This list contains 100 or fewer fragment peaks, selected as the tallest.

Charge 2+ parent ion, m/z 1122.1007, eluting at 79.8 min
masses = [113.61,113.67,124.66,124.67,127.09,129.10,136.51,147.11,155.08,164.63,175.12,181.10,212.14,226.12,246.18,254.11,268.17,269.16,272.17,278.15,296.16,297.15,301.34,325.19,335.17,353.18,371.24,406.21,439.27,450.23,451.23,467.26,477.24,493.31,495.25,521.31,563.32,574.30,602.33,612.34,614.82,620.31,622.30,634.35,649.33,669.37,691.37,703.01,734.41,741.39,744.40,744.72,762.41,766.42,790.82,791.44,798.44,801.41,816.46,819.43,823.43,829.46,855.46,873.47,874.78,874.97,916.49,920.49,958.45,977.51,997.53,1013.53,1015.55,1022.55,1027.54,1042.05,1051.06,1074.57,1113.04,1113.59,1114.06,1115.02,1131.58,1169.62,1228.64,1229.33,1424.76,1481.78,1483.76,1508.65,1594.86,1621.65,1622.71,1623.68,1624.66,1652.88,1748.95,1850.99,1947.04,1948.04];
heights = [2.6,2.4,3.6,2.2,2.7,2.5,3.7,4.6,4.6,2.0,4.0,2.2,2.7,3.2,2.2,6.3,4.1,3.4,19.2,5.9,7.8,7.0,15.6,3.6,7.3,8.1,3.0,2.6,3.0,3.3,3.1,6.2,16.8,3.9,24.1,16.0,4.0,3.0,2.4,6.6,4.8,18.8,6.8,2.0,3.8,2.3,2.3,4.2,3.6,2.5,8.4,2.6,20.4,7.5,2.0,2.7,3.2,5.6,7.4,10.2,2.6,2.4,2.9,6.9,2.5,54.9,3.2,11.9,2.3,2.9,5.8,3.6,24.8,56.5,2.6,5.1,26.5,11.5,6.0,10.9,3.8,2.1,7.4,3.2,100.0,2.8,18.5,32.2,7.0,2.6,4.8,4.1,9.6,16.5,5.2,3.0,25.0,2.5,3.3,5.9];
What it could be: {"AAGPPTPGLGPVPGPGPGPGPGSVPR": "99%"}
Chemical formula: C101H159N29O29
Calculated monoisotopic mass: 2242.1859 Da
Precursor mass error: +0.4 ppm
Protein match: Protein bassoon (Bsn, O88737)
Position in protein: 50-75
Organism: Mus musculus
Precursor neutral mass: 2242.187 Da
Stretches of unproven order: P5-T6, P7-G8, P21-S23
Annotated peaks: 175.12 = y1, 272.17 = y2, 371.24 = y3, 612.34 = y6, 669.37 = y7, 766.42 = y8, 823.43 = y9, 920.49 = y10, 977.51 = y11, 1074.57 = y12, 1131.58 = y13, 1228.64 = y14, 614.82 = y14++, 1424.76 = y16, 1481.78 = y17, 741.39 = y17++, 1594.86 = y18, 1748.95 = y20, 874.97 = y20++, 1947.04 = y22, 1022.55 = y23++, 1051.06 = y24++, 297.15 = b4, 495.25 = b6, 649.33 = b8, 762.41 = b9, 819.43 = b10, 916.49 = b11, 1015.55 = b12, 1169.62 = b14, 1013.53 = y23-H2O++, 1042.05 = y24-H2O++, 477.24 = b6-H2O, 574.30 = b7-H2O, 744.40 = b9-H2O, 801.41 = b10-H2O, 997.53 = b12-H2O, 269.16 = a4, 467.26 = a6, 734.41 = a9, 791.44 = a10, 1113.59 = parent-NH3++, 127.09 = int(GP-CO), 155.08 = int(GP), 226.12 = int(AGP), 268.17 = int(PGL), 278.15 = int(PPT-H2O), 296.16 = int(PPT), 325.19 = int(PGLG), 353.18 = int(GPPT), 406.21 = int(PGPGP), 450.23 = int(PPTPG), 521.31 = int(PGLGPV), 563.32 = int(PPTPGL), 1948.04 = y22 13C

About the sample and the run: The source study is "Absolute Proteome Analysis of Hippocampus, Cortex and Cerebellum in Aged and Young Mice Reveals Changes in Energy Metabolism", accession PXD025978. Biological source: Mus musculus. Sample details: strain: C57BL/10J; extract: SDS lysate, MED FASP LysC and trypsin digest. Peptides were generated by digestion with trypsin. Mass spectrometer Q Exactive HF, fragmentation HCD.